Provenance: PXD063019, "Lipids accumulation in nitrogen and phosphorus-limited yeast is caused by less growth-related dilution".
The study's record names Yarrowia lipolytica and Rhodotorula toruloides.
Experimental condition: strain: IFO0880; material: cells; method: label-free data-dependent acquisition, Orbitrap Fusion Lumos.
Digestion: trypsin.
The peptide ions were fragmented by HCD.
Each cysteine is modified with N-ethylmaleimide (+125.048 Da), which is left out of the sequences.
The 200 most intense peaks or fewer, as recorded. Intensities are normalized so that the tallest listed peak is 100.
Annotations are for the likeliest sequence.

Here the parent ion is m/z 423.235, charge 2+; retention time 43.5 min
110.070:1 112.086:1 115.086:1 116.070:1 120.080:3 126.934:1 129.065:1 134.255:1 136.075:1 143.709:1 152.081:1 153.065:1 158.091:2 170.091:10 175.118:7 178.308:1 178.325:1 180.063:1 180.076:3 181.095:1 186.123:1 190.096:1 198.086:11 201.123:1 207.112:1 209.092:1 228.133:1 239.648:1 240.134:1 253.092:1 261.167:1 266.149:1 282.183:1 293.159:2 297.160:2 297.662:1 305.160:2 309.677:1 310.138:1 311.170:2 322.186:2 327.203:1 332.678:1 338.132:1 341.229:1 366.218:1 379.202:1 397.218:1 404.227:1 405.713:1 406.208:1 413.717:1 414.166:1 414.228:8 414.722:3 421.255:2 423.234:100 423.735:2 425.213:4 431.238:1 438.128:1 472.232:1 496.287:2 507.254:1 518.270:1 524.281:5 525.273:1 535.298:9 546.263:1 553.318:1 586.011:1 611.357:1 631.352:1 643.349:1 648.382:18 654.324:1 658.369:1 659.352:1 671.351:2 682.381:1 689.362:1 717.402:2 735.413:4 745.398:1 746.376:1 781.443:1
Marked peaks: 175.12 y1 +R, 322.19 y2 +F, 421.26 y3 +V, 535.30 y4 +N, 648.38 y5 +L, 717.40 y6 +S(-h2o), 198.09 b2 +QS(-h2o), 311.17 b3 +L, 425.21 b4 +N, 524.28 b5 +V, 671.35 b6 +F, 158.09 y1-NH3, 305.16 y2-NH3, 404.23 y3-NH3, 518.27 y4-NH3, 631.35 y5-NH3, 180.08 b2-H2O, 293.16 b3-H2O, 507.25 b5-NH3, 654.32 b6-NH3, 170.09 a2, 397.22 a4, 496.29 a5, 414.23 p-H2O(2+), 414.72 p-NH3(2+), 423.23 p(2+), 228.13 int(LN), 327.20 int(LNV), 112.09 imm. R-NH3, 120.08 imm. F, 423.74 p(2+) 13C
Candidate peptides:
  QS(-h2o)LNVFR - probable
Modified residues: dehydration on S2
Molecular formula: C38H60N12O10
Monoisotopic mass: 844.4555 Da
Share of listed intensity explained: 87%
Cleavages seen: 6 of 6
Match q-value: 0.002
Neutral mass: 844.455 Da